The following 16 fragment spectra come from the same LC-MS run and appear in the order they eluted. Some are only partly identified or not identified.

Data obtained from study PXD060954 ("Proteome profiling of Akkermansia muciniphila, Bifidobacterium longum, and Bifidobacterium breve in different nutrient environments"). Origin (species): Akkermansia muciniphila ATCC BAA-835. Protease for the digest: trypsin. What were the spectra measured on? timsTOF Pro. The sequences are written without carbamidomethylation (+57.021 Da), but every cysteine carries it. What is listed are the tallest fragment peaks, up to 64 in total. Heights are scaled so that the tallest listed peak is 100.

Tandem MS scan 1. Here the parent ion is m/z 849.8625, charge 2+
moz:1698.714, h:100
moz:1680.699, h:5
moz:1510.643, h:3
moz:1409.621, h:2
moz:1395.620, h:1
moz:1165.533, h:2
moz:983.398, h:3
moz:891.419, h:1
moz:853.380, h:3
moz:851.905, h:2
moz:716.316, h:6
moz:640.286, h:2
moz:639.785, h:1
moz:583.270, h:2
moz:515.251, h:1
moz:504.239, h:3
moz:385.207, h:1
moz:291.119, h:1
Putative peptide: GMTMNPVDHPN[+0.9840]GGGEGK
P(correct): 85%
Peak labels:
504.239 y6
716.316 y8 +PN[+0.9840]
853.380 y9 +H
639.785 y13(2+)
1409.621 y14 +M
1510.643 y15 +T
983.398 b9
1698.714 parent
640.286 y13(2+) iso1

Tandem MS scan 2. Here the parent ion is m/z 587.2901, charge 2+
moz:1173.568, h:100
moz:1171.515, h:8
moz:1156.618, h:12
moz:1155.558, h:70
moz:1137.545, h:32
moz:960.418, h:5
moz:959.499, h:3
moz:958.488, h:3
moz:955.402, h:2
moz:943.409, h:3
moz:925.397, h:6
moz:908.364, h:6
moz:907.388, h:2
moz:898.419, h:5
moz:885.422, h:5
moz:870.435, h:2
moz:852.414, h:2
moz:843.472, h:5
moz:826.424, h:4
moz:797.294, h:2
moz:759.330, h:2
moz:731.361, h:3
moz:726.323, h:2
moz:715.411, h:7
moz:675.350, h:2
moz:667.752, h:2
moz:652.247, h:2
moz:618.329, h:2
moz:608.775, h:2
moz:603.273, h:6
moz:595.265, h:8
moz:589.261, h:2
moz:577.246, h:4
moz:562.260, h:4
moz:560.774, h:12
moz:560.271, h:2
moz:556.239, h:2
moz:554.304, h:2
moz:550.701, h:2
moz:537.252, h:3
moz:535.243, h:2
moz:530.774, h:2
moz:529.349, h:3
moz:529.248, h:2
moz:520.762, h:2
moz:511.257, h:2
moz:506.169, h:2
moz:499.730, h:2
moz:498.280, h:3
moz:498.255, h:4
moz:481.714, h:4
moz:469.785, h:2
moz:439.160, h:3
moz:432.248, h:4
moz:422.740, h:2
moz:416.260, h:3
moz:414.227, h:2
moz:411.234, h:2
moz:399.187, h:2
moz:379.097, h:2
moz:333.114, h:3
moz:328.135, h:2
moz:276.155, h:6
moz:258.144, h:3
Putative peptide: no confident match

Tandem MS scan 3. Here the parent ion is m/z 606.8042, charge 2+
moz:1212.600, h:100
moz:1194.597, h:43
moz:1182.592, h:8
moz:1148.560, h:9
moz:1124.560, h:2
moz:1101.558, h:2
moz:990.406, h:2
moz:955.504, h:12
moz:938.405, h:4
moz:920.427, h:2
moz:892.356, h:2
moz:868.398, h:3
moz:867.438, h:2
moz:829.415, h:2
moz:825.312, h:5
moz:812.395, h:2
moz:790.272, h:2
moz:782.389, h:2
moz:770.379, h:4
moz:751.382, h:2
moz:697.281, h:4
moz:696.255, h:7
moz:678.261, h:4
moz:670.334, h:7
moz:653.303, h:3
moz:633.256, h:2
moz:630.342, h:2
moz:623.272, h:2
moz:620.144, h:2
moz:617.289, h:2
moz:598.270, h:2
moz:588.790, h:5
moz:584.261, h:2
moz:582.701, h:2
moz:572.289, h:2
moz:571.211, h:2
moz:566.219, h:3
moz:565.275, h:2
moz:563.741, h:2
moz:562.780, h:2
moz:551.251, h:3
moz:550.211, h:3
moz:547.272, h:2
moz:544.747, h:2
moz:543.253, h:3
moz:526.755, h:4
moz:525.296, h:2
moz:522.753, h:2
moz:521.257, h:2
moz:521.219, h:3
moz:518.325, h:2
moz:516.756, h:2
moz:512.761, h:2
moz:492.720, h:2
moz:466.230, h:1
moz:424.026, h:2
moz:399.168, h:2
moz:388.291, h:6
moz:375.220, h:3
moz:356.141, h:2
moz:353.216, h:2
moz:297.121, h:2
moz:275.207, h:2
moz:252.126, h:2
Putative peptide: AADSVVEELKK plus an aluminium ion in place of three protons (+23.958 Da), site not determined
P(correct): 35%
Peak labels:
275.207 y2 +KK
388.291 y3 +L
670.334 y5 +E[+23.9581]E
955.504 y8 +SVV
825.312 b8
938.405 b9 +L
653.303 y5-NH3
562.780 y10-NH3(2+)
678.261 b7-H2O
1212.600 parent

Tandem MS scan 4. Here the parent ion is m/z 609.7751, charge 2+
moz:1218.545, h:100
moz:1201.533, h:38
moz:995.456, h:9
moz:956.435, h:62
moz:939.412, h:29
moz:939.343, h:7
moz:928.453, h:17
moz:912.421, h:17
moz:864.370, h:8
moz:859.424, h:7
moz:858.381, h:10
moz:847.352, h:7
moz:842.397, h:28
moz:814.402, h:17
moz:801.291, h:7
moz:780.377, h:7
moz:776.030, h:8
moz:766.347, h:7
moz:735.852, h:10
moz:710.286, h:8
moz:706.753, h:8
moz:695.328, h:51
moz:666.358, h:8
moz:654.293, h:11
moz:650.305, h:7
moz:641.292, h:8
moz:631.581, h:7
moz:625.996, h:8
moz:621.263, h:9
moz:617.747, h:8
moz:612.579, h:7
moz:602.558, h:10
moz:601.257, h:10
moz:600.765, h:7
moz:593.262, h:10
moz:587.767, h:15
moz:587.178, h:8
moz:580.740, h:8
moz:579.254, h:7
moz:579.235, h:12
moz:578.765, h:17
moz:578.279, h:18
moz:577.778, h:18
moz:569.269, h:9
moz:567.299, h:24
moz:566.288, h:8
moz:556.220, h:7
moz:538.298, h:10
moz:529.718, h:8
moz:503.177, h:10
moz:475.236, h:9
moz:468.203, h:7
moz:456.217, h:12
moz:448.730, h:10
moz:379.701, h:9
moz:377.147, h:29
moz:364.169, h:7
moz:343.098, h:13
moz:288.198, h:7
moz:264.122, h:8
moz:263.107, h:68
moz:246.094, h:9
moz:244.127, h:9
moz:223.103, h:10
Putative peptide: VSELHEFNPM[+15.9949]
P(correct): 55%
Peak labels:
263.107 y2 +PM[+15.9949]
377.147 y3 +N
566.288 b5
695.328 b6 +E
842.397 b7 +F
956.435 b8 +N
939.412 b8-NH3
814.402 a7
600.765 parent-H2O(2+)
601.257 parent-NH3(2+)

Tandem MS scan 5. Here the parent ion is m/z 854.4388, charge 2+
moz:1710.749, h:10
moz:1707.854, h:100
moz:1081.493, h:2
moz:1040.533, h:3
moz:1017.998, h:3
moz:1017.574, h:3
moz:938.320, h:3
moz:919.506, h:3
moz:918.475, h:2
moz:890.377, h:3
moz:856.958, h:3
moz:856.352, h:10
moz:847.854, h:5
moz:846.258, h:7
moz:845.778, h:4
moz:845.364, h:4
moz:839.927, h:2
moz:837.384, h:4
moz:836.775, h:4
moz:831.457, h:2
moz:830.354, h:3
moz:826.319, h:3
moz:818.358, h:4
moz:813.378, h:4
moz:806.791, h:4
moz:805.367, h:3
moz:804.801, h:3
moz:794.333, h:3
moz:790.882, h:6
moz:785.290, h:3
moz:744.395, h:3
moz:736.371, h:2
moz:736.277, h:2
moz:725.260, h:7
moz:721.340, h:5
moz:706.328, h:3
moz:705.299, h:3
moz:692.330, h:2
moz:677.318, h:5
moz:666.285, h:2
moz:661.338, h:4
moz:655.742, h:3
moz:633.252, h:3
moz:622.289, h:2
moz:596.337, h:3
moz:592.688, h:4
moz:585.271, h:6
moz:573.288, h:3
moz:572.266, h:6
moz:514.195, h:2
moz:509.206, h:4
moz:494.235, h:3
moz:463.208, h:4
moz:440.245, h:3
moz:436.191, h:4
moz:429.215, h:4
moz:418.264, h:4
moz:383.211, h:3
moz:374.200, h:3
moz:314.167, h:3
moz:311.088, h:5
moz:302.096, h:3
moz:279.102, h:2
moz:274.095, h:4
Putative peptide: LGSTSGSTVSGIGGEGTLK
P(correct): 80%
Peak labels:
418.264 y4
661.338 y7 +GGE
831.457 y9 +GI
918.475 y10 +S
1017.574 y11 +V
572.266 b7-H2O

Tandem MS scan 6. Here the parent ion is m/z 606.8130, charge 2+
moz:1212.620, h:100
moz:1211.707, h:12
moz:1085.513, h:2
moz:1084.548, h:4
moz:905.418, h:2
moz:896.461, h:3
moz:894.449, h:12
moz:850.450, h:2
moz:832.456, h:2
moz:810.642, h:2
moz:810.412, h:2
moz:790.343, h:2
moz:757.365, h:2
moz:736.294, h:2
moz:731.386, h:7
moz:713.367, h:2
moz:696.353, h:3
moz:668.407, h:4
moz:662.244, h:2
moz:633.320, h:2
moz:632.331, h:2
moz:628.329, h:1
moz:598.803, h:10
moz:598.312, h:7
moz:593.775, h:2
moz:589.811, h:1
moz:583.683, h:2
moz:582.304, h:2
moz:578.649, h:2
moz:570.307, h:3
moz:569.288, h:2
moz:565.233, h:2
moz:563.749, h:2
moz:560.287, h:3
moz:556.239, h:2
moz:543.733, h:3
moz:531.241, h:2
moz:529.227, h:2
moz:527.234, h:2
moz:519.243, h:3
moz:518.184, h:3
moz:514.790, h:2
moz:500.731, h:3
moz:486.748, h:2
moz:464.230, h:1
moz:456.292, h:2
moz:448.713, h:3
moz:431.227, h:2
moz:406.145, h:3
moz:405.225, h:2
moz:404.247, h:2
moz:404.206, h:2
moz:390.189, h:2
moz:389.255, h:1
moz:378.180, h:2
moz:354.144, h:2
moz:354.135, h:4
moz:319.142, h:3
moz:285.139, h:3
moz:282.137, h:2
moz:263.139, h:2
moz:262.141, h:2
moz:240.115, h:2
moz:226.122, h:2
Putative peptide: KW[+3.9949]YVIDAADK
P(correct): 30%
Peak labels:
262.141 y2 +DK
404.206 y4 +AA
519.243 y5 +D
632.331 y6 +I
731.386 y7 +V
894.449 y8 +Y
1084.548 y9 +W[+3.9949]
464.230 b3-H2O
598.312 parent-NH3(2+)

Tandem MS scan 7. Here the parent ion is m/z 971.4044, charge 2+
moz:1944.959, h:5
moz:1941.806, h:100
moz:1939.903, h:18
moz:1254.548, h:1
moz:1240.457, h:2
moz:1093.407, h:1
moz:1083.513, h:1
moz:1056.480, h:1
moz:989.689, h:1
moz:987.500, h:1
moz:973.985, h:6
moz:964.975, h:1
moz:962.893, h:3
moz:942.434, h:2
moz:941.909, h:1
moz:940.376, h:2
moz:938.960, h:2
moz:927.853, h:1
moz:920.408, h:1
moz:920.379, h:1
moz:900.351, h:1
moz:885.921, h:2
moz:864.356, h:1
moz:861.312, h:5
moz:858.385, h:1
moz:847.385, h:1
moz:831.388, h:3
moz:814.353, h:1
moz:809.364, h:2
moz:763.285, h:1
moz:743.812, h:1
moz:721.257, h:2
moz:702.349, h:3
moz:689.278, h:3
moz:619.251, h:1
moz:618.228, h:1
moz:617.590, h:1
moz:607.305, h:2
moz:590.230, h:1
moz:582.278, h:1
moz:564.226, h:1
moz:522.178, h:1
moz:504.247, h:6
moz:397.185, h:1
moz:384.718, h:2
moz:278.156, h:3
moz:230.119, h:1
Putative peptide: PEDFEAGDSYEPTPEMK
P(correct): 90%
Peak labels:
278.156 y2 +MK
504.247 y4 +PE
702.349 y6 +PT
831.388 y7 +E
689.278 b6
861.312 b8 +GD
1240.457 b11 +SYE
814.353 y7-NH3
1093.407 b10-H2O
962.893 parent-NH3(2+)
1941.806 parent

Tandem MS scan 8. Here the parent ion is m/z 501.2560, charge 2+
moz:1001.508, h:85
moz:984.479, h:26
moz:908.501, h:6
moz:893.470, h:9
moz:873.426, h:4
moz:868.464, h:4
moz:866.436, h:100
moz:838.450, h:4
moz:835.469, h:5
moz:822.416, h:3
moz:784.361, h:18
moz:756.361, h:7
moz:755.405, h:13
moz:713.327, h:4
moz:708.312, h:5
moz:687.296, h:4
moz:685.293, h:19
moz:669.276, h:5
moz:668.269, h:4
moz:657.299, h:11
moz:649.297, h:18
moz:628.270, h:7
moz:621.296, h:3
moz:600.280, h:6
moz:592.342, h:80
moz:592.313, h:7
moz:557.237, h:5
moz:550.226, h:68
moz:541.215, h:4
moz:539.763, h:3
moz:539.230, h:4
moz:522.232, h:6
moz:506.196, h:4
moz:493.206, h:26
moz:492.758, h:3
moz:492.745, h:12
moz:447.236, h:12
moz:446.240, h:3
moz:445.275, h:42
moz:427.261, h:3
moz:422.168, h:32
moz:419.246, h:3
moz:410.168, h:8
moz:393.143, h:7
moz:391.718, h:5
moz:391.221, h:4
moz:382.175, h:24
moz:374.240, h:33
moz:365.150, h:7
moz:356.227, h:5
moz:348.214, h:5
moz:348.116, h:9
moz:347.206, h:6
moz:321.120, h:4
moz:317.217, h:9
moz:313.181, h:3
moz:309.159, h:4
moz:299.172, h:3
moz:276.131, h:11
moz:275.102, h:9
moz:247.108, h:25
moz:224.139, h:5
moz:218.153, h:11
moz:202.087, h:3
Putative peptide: YT[-18.0106]YFAGVAK
P(correct): 90%
Peak labels:
218.153 y2 +AK
317.217 y3 +V
374.240 y4 +G
445.275 y5 +A
592.342 y6 +F
755.405 y7 +Y
838.450 y8 +T[-18.0106]
247.108 b2 +YT[-18.0106]
410.168 b3 +Y
557.237 b4 +F
628.270 b5 +A
685.293 b6 +G
784.361 b7 +V
356.227 y4-H2O
539.230 b4-H2O
382.175 a3
600.280 a5
657.299 a6
492.745 parent-NH3(2+)
1001.508 parent
276.131 int(FAG)
299.172 int(AGVA)

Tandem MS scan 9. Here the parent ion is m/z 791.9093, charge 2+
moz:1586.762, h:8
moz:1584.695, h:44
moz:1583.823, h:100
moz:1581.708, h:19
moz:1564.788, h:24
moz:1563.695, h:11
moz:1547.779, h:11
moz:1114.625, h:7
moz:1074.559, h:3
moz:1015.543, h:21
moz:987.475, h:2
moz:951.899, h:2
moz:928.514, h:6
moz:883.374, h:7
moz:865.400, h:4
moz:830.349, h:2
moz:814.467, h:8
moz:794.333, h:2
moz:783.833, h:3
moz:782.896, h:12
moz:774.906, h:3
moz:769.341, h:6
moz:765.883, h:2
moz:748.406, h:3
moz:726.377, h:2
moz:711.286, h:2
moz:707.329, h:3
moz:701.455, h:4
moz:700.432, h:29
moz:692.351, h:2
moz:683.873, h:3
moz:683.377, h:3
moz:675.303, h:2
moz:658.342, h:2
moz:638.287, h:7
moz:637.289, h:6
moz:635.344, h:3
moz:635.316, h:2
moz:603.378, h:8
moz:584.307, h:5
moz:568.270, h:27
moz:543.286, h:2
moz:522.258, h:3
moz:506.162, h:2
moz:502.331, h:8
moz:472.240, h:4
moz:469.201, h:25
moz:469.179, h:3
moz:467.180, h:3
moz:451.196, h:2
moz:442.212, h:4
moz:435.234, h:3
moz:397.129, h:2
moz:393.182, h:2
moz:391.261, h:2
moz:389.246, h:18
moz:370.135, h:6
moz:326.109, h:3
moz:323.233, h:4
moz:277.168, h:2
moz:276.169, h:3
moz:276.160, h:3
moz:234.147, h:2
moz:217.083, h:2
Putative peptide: DTH[+15.9949]VVSNNPTLLTR
P(correct): 90%
Peak labels:
276.169 y2 +TR
389.246 y3 +L
502.331 y4 +L
603.378 y5 +T
700.432 y6 +P
814.467 y7 +N
928.514 y8 +N
1015.543 y9 +S
1114.625 y10 +V
683.873 y12(2+) +H[+15.9949]V
217.083 b2 +DT
370.135 b3 +H[+15.9949]
469.201 b4 +V
568.270 b5 +V
769.341 b7 +SN
883.374 b8 +N
451.196 b4-H2O
637.289 b6-H2O
782.896 parent-H2O(2+)

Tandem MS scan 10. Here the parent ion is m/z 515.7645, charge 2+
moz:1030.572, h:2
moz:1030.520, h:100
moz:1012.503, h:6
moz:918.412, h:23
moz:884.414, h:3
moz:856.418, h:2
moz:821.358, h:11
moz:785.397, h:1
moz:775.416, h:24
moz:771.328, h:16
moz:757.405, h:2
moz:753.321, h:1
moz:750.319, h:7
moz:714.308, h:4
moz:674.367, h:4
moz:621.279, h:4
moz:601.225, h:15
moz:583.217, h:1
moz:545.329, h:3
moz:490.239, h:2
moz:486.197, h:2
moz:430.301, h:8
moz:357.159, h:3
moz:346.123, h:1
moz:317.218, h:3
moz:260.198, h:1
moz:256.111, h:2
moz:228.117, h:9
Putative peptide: no peptide assigned

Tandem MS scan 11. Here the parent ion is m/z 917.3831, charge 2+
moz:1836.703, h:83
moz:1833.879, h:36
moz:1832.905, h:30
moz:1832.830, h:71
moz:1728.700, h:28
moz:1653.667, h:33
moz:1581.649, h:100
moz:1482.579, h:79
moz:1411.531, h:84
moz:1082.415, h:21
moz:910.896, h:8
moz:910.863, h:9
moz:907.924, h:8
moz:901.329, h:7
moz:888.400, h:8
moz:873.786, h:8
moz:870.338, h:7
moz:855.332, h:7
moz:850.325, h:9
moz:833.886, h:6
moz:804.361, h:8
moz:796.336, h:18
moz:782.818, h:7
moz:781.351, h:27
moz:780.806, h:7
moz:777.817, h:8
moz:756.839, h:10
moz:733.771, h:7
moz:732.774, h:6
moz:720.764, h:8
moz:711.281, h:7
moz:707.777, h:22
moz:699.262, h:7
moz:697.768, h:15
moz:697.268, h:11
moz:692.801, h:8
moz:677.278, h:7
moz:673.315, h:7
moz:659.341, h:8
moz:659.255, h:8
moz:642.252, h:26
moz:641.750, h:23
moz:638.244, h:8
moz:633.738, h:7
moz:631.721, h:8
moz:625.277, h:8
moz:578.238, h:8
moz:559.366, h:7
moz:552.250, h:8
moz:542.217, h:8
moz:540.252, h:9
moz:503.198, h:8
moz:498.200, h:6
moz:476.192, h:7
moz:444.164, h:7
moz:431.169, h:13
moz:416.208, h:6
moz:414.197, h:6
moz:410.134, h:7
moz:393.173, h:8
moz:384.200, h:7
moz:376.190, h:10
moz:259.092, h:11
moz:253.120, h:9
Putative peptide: DADRDNYMTAEEAVAY
P(correct): 75%
Peak labels:
253.120 y2 +AY
850.325 b7
1082.415 b9 +MT
641.750 b11(2+) +AE
1411.531 b12 +E
1482.579 b13 +A
1581.649 b14 +V
697.268 b12-H2O(2+)
697.768 b12-NH3(2+)
732.774 b13-H2O(2+)
782.818 b14-NH3(2+)
642.252 b11(2+) iso1

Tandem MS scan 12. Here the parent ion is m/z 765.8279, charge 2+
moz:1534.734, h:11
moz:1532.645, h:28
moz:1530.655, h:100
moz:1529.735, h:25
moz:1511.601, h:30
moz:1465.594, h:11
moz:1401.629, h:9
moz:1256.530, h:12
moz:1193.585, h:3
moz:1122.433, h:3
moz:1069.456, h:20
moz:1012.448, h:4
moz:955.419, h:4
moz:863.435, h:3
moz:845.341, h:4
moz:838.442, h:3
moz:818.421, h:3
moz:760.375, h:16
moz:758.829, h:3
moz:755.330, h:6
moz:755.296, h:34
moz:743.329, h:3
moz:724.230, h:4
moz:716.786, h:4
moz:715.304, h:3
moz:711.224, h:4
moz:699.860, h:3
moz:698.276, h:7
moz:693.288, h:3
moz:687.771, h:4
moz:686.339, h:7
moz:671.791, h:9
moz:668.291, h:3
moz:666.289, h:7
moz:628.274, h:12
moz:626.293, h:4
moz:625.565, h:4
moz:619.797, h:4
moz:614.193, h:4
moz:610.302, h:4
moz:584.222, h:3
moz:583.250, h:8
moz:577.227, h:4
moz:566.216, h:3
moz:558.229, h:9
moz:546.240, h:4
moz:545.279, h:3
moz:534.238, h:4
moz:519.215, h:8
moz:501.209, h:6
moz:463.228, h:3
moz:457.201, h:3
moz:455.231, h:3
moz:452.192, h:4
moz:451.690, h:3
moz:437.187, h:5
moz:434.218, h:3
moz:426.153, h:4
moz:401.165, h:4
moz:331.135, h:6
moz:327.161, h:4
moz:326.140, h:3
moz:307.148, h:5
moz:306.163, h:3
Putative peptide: TSSWGGSLGN[+0.9840]FECK
P(correct): 99%
Peak labels:
307.148 y2 +CK
583.250 y4 +FE
698.276 y5 +N[+0.9840]
755.296 y6 +G
955.419 y8 +SL
1012.448 y9 +G
1069.456 y10 +G
628.274 y11(2+) +W
671.791 y12(2+) +S
715.304 y13(2+) +S
519.215 b5
501.209 b5-H2O
558.229 b6-H2O
1530.655 parent

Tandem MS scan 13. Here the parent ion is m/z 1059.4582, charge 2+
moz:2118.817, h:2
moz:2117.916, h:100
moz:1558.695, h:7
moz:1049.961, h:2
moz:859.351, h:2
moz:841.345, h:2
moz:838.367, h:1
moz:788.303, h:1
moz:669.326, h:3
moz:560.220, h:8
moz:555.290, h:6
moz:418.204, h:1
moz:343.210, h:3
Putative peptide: EN[+0.9840]SLDPMAGQNSGFNPDPAR
P(correct): 85%
Peak labels:
343.210 y3 +PAR
555.290 y5 +PD
669.326 y6 +N
1558.695 y15
560.220 b5
788.303 b7 +PM
859.351 b8 +A
841.345 b8-H2O
2117.916 parent

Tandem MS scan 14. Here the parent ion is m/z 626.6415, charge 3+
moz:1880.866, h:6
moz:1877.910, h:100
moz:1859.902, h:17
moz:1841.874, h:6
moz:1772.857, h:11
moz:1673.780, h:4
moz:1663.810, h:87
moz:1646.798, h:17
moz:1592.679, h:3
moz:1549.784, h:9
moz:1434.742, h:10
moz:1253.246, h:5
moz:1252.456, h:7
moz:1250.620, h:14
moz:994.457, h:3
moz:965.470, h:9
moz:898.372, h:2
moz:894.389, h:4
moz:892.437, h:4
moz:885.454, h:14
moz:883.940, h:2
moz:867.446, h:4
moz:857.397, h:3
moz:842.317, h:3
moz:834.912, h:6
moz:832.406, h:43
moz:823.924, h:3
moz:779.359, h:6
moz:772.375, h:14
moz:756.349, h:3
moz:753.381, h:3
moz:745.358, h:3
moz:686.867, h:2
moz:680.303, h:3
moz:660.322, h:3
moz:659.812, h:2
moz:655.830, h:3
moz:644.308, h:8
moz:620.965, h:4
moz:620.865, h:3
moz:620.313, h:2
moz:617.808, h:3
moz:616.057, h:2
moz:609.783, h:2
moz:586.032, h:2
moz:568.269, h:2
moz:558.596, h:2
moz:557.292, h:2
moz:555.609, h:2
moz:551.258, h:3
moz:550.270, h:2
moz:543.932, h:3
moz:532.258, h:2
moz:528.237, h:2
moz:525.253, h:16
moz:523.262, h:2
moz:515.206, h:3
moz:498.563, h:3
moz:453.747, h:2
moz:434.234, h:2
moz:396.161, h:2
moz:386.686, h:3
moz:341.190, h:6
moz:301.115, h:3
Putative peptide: DVDNALHEVIQTW[+15.9949]GHK
P(correct): 75%
Peak labels:
341.190 y3 +GHK
644.308 y5 +TW[+15.9949]
772.375 y6 +Q
386.686 y6(2+)
885.454 y7 +I
557.292 y9(2+) +EV
1250.620 y10 +H
1434.742 y12 +AL
1663.810 y14 +DN
832.406 y14(2+)
515.206 b5
894.389 b8 +LHE
617.808 b11(2+) +VIQ
525.253 y4-H2O
867.446 y7-H2O
1646.798 y14-NH3
659.812 b12-NH3(2+)
857.397 b15-H2O(2+)
620.965 parent-NH3(3+)
1877.910 parent

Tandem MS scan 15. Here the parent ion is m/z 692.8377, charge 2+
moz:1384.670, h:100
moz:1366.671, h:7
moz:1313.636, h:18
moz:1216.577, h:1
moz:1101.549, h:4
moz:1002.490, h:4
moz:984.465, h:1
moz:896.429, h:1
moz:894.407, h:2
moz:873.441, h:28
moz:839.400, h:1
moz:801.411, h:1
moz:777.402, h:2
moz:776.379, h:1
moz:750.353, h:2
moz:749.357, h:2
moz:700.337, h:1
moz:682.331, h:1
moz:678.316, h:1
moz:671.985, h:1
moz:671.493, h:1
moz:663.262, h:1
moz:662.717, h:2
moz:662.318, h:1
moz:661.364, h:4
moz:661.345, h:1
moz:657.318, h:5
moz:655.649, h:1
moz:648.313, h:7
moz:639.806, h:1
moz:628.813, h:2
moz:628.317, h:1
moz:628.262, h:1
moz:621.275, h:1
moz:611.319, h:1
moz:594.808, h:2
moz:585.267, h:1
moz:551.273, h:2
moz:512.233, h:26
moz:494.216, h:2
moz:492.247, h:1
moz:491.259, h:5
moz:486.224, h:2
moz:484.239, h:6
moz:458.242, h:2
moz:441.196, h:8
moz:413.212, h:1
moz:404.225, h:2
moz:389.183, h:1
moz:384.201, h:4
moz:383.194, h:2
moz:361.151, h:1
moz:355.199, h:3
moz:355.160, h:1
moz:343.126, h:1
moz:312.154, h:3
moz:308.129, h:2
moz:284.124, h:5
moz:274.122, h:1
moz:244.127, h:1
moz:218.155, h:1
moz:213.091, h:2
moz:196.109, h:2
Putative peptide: APDVEPDGISWAK
P(correct): 99%
Peak labels:
404.225 y3 +WAK
491.259 y4 +S
661.364 y6 +GI
776.379 y7 +D
873.441 y8 +P
1002.490 y9 +E
1101.549 y10 +V
551.273 y10(2+)
1216.577 y11 +D
1313.636 y12 +P
657.318 y12(2+)
284.124 b3 +APD
383.194 b4 +V
512.233 b5 +E
894.407 b9
984.465 y9-H2O
648.313 y12-H2O(2+)
494.216 b5-H2O
484.239 a5
1384.670 parent
312.154 int(PDV)
441.196 int(PDVE)

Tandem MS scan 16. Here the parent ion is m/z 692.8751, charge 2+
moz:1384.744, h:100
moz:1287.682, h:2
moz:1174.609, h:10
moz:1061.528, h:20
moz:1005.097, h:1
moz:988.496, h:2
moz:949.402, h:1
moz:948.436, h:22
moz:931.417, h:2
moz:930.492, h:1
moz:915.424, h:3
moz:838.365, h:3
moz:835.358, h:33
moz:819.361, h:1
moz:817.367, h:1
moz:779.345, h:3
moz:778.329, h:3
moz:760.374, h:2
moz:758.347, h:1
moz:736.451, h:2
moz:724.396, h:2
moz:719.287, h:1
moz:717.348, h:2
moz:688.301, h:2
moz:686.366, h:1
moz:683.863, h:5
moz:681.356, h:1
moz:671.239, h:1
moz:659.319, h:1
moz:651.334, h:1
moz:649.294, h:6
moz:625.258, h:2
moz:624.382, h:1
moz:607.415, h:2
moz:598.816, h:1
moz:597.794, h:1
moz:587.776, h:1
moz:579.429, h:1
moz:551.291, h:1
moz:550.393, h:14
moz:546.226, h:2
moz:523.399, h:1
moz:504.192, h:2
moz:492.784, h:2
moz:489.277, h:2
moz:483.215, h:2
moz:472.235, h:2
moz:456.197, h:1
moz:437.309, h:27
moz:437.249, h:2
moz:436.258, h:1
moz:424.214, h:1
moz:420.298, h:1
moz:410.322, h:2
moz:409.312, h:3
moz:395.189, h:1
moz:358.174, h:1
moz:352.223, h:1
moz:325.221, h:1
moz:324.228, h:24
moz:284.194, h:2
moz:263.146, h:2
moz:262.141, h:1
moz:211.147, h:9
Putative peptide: PLILLGECNLDK
P(correct): 99%
Peak labels:
262.141 y2 +DK
649.294 y5 +CNL
778.329 y6 +E
835.358 y7 +G
948.436 y8 +L
1061.528 y9 +L
1174.609 y10 +I
1287.682 y11 +L
211.147 b2 +PL
324.228 b3 +I
437.309 b4 +L
550.393 b5 +L
607.415 b6 +G
736.451 b7 +E
472.235 y4-NH3
931.417 y8-NH3
409.312 a4
683.863 parent-H2O(2+)
1384.744 parent
284.194 int(LLG)